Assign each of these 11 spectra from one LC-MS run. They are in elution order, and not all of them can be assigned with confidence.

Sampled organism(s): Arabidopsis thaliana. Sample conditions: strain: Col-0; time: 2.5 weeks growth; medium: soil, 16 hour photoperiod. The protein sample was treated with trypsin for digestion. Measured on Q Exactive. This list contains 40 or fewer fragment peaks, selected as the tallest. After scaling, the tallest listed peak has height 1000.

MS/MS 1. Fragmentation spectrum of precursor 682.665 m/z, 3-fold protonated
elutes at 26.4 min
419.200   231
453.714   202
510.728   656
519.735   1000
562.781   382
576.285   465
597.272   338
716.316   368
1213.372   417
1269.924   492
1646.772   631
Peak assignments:
b7^2 419.200
b9^2 +SN 519.735
b10^2 +I 576.285
b8-H2O^2 453.714
b9-H2O^2 510.728
Peptide call: ELRDHADSNIVIM(ox)M(ox)AGNK (tentative, 60%)

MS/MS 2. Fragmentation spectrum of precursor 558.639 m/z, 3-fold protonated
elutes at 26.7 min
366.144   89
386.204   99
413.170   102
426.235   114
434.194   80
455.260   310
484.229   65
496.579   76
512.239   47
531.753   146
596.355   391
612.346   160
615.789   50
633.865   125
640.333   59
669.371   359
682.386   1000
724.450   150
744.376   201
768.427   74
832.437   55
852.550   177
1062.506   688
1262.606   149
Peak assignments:
y5 596.355
y6 +K 724.450
y7 +K 852.550
y11^2 633.865
y12^2 +P 682.386
y12^3 455.260
int(PAED) 413.170
int(PAEDV) 512.239
int(PAEDVK) 640.333
Peptide call: FYPAEDVKKPLPNR (fairly confident, 90%)
Molecular formula: C78H120N20O21

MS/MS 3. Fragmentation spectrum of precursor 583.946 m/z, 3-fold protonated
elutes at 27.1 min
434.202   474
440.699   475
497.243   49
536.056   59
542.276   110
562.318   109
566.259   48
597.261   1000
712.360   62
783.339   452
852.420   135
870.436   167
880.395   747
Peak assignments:
y4 434.202
y5 +Y 597.261
y6 +W 783.339
y7 +P 880.395
y7^2 440.699
b10 870.436
b10-H2O 852.420
Peptide call: ASKPTGPSGSPWYGSDR (fairly confident, 90%)
Molecular formula: C76H112N22O26

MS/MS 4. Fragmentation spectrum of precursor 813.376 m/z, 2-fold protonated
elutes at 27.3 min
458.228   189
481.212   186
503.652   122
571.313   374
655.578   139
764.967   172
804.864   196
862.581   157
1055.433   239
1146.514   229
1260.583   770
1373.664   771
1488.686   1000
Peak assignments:
y4 458.228
y5 +I 571.313
y11 1260.583
y12 +I 1373.664
y13 +D 1488.686
b4 481.212
b9 1055.433
parent-NH3^2 804.864
Peptide call: HDIDTETQDIPDAR (fairly confident, 90%)
Molecular formula: C66H104N20O28

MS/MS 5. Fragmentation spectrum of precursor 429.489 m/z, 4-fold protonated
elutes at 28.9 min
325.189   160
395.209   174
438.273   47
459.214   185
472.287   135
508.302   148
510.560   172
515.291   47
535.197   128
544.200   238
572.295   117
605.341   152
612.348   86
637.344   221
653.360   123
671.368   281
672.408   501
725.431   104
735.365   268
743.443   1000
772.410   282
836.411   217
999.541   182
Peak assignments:
y3 +HM(ox)R 459.214
y4 +I 572.295
y5 +Y 735.365
y6 +T 836.411
y10^2 637.344
y4-CH4SO 508.302
y5-CH4SO 671.368
y6-CH4SO 772.410
y8-CH4SO 999.541
y10-CH4SO^2 605.341
int(PLN) 325.189
int(PLNL) 438.273
Peptide call: IAEKPLNLTYIHM(ox)R (fairly confident, 90%)
Molecular formula: C77H127N21O21S

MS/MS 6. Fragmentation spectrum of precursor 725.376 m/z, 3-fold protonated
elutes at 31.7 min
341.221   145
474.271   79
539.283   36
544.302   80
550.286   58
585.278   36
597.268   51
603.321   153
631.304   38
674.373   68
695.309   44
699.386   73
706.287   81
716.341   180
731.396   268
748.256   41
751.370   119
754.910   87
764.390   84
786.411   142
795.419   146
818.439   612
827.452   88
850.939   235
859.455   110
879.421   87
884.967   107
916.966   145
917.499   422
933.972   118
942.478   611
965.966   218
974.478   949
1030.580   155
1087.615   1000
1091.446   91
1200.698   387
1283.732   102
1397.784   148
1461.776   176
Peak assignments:
y4 474.271
y5 +E 603.321
y6 +K 731.396
y7 +S 818.439
y8 +V 917.499
y9 +L 1030.580
y10 +G 1087.615
y10^2 544.302
y11 +I 1200.698
y12^2 +M(ox) 674.373
y13 +N 1461.776
y14^2 +Q 795.419
y15^2 +Q 859.455
y16^2 +D 916.966
y17^2 +D 974.478
b5 585.278
b14^2 786.411
b15^2 +E 850.939
y12-CH4SO 1283.732
y13-CH4SO 1397.784
y15-CH4SO^2 827.452
y16-CH4SO^2 884.967
y17-CH4SO^2 942.478
y17-NH3^2 965.966
Peptide call: LIDDQQNM(ox)IGLVSKEEAVR (confident, 99%)
Molecular formula: C91H156N26O33S

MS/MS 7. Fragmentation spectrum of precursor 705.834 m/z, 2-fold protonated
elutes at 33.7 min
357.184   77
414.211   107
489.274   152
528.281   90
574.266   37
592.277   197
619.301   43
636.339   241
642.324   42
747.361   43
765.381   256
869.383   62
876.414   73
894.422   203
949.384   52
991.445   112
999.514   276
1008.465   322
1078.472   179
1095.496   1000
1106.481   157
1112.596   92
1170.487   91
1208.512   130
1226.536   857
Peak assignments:
y5 636.339
y6 +E 765.381
y7 +E 894.422
y8 +N 1008.465
y9 +S 1095.496
y10 +M 1226.536
y6-H2O 747.361
y7-H2O 876.414
y8-NH3 991.445
y9-NH3 1078.472
Peptide call: AIMSNEEFDNLK (confident, 99%)
Molecular formula: C60H95N15O22S

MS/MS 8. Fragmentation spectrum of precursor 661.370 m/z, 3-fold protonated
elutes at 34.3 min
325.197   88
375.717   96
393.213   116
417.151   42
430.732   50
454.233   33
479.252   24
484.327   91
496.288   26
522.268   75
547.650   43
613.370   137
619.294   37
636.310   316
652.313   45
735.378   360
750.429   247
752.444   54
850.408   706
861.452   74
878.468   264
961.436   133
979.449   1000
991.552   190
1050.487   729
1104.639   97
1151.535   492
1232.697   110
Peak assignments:
y4 484.327
y5 +E 613.370
y6 +H 750.429
y6^2 375.717
y7 +Q 878.468
y8 +L 991.552
y8^2 496.288
y9 +L 1104.639
y14^2 752.444
y15^3 +H 547.650
b12 1232.697
y7-NH3 861.452
y7-H2O^2 430.732
b6-H2O 619.294
Peptide call: LNNHGTLGALLQHEVLPR (fairly confident, 90%)
Molecular formula: C87H144N28O25

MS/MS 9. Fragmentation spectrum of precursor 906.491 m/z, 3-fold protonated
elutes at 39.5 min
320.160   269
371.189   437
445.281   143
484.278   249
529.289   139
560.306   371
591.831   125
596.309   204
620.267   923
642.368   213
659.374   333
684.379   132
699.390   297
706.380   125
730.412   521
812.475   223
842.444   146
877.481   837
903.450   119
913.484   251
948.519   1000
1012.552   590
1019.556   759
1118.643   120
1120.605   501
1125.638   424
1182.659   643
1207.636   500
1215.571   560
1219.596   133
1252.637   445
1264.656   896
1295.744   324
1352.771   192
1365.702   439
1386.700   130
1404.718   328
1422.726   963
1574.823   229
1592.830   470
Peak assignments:
y4 445.281
y5 +D 560.306
y6 +V 659.374
y7 +A 730.412
y8 +F 877.481
y9 +A 948.519
y10 +A 1019.556
y11 +T 1120.605
y12 +S 1207.636
y13 +G 1264.656
y14 +T 1365.702
y15 +G 1422.726
y17 +GL 1592.830
b5 484.278
b9 913.484
b10 +V 1012.552
b11 +L 1125.638
b12 +G 1182.659
b12^2 591.831
b13 +L 1295.744
b14 +G 1352.771
y15-H2O 1404.718
y17-H2O 1574.823
Peptide call: AVEAIKPGM(ox)VLGLGTGSTAAFAVDQIGK (confident, 98%)
Molecular formula: C120H201N31O38S

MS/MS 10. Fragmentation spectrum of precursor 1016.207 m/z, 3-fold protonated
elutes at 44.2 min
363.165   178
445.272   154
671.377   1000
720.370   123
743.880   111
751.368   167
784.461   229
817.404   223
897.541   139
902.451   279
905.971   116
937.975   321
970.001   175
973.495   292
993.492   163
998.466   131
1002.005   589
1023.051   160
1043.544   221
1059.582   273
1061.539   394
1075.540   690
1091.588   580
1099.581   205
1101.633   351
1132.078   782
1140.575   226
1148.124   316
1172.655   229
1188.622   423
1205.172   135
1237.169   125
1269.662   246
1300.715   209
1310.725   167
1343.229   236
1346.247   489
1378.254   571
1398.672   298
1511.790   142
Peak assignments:
y4 445.272
y6 +PE 671.377
y7 +I 784.461
y8 +I 897.541
y10 +GF 1101.633
y11 +A 1172.655
y13 +GA 1300.715
y19^2 1023.051
y20^2 +H 1091.588
y21^2 +I 1148.124
y25^2 1378.254
b3 +YQA 363.165
b12^2 743.880
b13^2 +M(ox) 817.404
b15^2 +LG 902.451
b16^2 +A 937.975
b17^2 +A 973.495
b18^2 +G 1002.005
b19^2 +F 1075.540
b20^2 +I 1132.078
b21^2 +I 1188.622
b22^2 +P 1237.169
y20-CH4SO^2 1059.582
y25-CH4SO^2 1346.247
b11-NH3 1398.672
b18-NH3^2 993.492
Peptide call: YQAFELIHARWAM(ox)LGAAGFIIPEALNK (confident, 99%)
Molecular formula: C143H216N36O36S

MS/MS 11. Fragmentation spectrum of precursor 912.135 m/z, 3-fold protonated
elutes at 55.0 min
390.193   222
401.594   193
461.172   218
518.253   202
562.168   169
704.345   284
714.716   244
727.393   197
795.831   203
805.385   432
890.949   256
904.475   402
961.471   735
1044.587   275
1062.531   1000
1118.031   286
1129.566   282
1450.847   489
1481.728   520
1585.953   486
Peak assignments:
y4 390.193
y6 +WQ 704.345
y7 +T 805.385
y9 +GV 961.471
y10 +T 1062.531
b4 518.253
Peptide call: WAM(ox)LATLGAITVEWLTGVTWQDAGK (fairly confident, 90%)
Molecular formula: C126H192N30O36S